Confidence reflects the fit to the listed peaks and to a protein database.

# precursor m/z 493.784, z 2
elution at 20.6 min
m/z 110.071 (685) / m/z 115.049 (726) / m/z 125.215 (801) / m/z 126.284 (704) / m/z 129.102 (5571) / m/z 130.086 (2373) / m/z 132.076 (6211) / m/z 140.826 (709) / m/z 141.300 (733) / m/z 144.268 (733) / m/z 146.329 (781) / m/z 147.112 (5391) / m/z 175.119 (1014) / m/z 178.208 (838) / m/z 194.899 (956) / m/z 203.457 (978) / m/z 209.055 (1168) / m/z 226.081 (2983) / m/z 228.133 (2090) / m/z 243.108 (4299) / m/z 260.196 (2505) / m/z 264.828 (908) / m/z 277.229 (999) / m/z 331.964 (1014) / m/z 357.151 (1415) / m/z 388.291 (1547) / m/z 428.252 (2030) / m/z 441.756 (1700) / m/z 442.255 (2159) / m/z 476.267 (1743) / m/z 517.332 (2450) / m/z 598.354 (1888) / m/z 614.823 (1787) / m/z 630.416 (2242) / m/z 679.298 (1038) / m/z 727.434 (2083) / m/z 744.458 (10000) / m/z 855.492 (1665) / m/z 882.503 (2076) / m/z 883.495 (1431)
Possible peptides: {"NQNLEKIK": "confident, 99%"}
PTMs: none
Molecular formula: C42H75N13O14
Intensity explained: 59%
Bond coverage: 6 of 7
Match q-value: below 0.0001
Protein: MscS Mechanosensitive ion channel (Fjoh_2049, A5FI89)
Residues: 130-137
Protein's organism: Flavobacterium johnsoniae
Observed mass: 985.553 Da
Residues whose order the peaks leave open: N1-Q2
Interpreted peaks: 744.458: y6, 129.102: y1-H2O, 147.112: y1, 243.108: b2, 226.081: b2-NH3, 260.196: y2, 517.332: y4, 130.086: y1-NH3, 630.416: y5, 228.133: NL internal, 727.434: y6-NH3, 428.252: y7-NH3++, 855.492: y7-NH3, 388.291: y3, 357.151: b3

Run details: Organism(s): Flavobacterium johnsoniae UW101. Enzyme: trypsin. Source instrument: Orbitrap Fusion Lumos.